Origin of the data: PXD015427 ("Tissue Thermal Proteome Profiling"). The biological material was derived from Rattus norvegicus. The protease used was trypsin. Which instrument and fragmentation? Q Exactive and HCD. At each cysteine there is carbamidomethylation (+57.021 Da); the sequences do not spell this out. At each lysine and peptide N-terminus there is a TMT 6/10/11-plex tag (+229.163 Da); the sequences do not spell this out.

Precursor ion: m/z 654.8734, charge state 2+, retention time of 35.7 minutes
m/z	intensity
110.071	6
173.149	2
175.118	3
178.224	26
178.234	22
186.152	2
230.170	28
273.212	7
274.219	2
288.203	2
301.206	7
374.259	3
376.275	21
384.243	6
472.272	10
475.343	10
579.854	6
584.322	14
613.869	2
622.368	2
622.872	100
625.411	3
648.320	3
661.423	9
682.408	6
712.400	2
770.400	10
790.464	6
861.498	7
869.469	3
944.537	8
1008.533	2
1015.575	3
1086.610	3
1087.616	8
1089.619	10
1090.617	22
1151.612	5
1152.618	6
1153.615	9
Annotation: 376.275 [y1 +K]; 475.343 [y2 +V]; 661.423 [y3 +W]; 790.464 [y4 +E]; 861.498 [y5 +A]; 1008.533 [y6 +M[Oxidation]]; 301.206 [b1 +A]; 648.320 [b4 +M[Oxidation]AE]; 944.537 [y6-CH4SO]; 384.243 [b2-CH4SO]; 584.322 [b4-CH4SO]; 770.400 [b5-CH4SO]; 869.469 [b6-CH4SO]; 273.212 [a1]; 622.872 [precursor-CH4SO^2]; 230.170 [cleaved tag]
Proposed peptide: AM[Oxidation]AEWVK, very high, 99%
Modified residues: oxidation on M2 | Calculated monoisotopic mass: 1307.7313 Da | Precursor error: +0.7 ppm | Intensity explained: 59% | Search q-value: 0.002 | Protein: UBL fusion protein SDE2 (Sde2, Q5BJN8) | Position in protein: 117-123 | Measured neutral mass: 1307.732 Da | Order taken from the database: none